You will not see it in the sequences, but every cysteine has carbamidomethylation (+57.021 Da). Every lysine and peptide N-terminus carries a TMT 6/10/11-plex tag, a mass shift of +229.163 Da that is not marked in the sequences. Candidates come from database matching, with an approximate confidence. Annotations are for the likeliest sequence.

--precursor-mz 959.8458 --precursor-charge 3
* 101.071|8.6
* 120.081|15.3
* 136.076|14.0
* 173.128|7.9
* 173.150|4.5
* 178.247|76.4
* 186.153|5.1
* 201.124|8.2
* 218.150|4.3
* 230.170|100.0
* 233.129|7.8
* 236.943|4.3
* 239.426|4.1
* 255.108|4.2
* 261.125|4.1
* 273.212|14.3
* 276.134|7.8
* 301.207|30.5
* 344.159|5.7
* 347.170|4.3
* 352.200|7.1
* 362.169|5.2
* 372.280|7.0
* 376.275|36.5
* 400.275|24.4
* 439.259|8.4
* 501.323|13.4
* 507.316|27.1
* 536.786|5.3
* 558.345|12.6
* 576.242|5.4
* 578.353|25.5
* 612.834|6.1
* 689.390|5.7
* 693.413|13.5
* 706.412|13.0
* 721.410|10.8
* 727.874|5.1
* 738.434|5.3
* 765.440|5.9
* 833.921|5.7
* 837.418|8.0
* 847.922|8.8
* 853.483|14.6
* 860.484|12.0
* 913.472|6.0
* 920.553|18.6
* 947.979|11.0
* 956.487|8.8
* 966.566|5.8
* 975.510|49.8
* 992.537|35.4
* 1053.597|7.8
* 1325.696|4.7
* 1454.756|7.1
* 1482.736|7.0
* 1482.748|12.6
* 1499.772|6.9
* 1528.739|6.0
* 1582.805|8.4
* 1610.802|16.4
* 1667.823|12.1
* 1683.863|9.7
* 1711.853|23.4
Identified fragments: y1 +K 376.275; y2 +M 507.316; y3 +A 578.353; y4 +Q 706.412; y5 +F 853.483; y6 +L 966.566; y7 +S 1053.597; b1 +A 301.207; b2 +V 400.275; b3 +T 501.323; b4 +G 558.345; b5 +Y 721.410; b6^2 +R 439.259; b7 +D 992.537; b11 1482.748; b12 +Q 1610.802; b13 +T 1711.853; b15^2 +IS 956.487; y4-NH3 689.390; b6-NH3 860.484; b7-NH3 975.510; b8-NH3^2 536.786; b13-NH3^2 847.922; b15-NH3^2 947.979; a1 273.212; a2 372.280; a5 693.413; a11 1454.756; a12 1582.805; a13 1683.863; internal-VT-CO 173.128; internal-VT 201.124; internal-PY-CO 233.129; internal-PY 261.125; internal-FQ 276.134; internal-PYT-H2O 344.159; internal-FQA 347.170; internal-PYT 362.169; immonium Q 101.071; immonium F 120.081; immonium Y 136.076; whole tag 230.170
Likeliest peptide: AVTGYRDPYTEQTISLFQAMK
Certainty: 99%
PTMs: only the fixed ones; Theoretical neutral mass: 2876.5148 Da; Share of listed intensity explained: 76%; Cleavages seen: 17 of 20; Measured neutral mass: 2876.516 Da; Stretches of unproven order: P8-E11

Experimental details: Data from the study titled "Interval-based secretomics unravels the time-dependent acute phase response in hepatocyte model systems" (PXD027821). The specimen is from Homo sapiens. The study measures time-resolved protein secretion of the hepatocyte cell lines HepG2 and HepaRG after acute-phase stimulation with IL1b or IL6, using short serum-free collection windows over several days. It also tests ADAM and matrix metalloprotease inhibitors, such as TAPI-0, for their effect on cell surface shedding. Samples were multiplexed with TMT labels. Conditions of this sample: material: secretome (cell culture supernatant). The digestion used trypsin. Instrument of acquisition: Q Exactive.